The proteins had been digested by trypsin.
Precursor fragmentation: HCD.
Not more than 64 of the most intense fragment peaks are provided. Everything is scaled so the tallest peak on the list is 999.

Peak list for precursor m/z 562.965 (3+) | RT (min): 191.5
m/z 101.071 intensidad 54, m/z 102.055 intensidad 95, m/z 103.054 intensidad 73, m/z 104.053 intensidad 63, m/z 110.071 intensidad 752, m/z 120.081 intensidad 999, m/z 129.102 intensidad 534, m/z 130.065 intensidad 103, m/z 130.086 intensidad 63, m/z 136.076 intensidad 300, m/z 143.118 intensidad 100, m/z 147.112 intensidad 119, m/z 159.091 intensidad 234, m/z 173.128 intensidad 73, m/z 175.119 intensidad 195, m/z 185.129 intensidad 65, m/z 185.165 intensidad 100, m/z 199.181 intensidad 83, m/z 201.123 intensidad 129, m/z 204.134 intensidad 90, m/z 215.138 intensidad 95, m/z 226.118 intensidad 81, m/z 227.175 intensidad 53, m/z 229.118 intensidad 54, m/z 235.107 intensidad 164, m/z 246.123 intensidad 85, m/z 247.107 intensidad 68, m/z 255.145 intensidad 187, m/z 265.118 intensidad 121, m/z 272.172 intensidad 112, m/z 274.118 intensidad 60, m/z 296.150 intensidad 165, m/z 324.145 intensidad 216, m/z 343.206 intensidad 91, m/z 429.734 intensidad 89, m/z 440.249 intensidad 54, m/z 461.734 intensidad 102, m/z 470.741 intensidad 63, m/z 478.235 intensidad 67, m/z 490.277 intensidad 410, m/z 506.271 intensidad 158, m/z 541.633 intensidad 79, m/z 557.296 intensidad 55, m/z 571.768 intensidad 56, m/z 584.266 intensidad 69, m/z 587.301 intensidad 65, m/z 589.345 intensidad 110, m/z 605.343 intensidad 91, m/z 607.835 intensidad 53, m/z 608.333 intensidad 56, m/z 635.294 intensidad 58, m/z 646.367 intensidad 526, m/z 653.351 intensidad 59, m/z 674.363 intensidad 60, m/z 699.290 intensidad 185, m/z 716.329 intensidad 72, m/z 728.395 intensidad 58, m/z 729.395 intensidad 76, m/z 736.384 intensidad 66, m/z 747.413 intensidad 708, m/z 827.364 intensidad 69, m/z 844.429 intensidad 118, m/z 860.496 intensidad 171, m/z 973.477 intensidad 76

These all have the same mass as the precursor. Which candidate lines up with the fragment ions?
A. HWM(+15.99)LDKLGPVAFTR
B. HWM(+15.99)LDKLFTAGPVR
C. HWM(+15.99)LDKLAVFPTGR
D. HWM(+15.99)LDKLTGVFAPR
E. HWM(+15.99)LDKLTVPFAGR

The answer is HWM(+15.99)LDKLTGVFAPR, option D.

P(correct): 99%
Assigned peaks: y1 +R at 175.119; y2 +P at 272.172; y3 +A at 343.206; y4 +F at 490.277; y5 +V at 589.345; y6 +G at 646.367; y7 +T at 747.413; y8 +L at 860.496; b2 +HW at 324.145; b4 +M(+15.99)L at 584.266; b5 +D at 699.290; b7^2 +KL at 470.741; y2-NH3 at 255.145; b5-CH4SO at 635.294; b7-H2O^2 at 461.734; a2 at 296.150; precursor-CH4SO^3 at 541.633; internal-LD-CO at 201.123; internal-LT at 215.138; internal-LD at 229.118; imm M at 104.053; imm H at 110.071; imm F at 120.081; imm W at 159.091